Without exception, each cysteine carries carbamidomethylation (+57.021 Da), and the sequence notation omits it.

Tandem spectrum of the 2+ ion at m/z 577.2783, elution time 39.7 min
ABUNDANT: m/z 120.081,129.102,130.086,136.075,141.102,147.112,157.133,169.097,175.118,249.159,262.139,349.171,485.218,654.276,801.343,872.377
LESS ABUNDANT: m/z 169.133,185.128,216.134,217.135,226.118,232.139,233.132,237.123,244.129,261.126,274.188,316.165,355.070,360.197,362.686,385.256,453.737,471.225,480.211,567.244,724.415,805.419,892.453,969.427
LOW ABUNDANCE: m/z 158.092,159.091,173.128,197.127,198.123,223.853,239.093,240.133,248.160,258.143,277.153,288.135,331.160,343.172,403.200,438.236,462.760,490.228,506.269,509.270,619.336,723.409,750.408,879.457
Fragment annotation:
147.112,y1 +K
262.139,y2 +N(+0.98)
349.171,y3 +S
480.211,y4 +M
567.244,y5 +S
654.276,y6 +S
801.343,y7 +F
872.377,y8 +A
969.427,y9 +P
485.218,y9²⁺
185.128,b2 +IA
129.102,y1-H2O
130.086,y1-NH3
244.129,y2-H2O
331.160,y3-H2O
157.133,a2
240.133,int. APA
316.165,int. PAF
490.228,int. PAFSS
120.081,imm F
What it could be:
  IAPAFSSMSN(+0.98)K - very strong, 99%
PTMs: deamidation on N10 | Chemical formula: C50H80N12O17S | Precursor mass error: -5.6 ppm | Matched intensity: 46% | Source protein: Thioredoxin-like protein 1 (Txnl1, Q8CDN6) | Position in protein: 40-50 | Species: Mus musculus | Residues whose order the peaks leave open: I1-A2

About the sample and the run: The sample analysed here came from Mus musculus. Proteolysis: trypsin. Instrument = Q Exactive HF; fragmentation = HCD.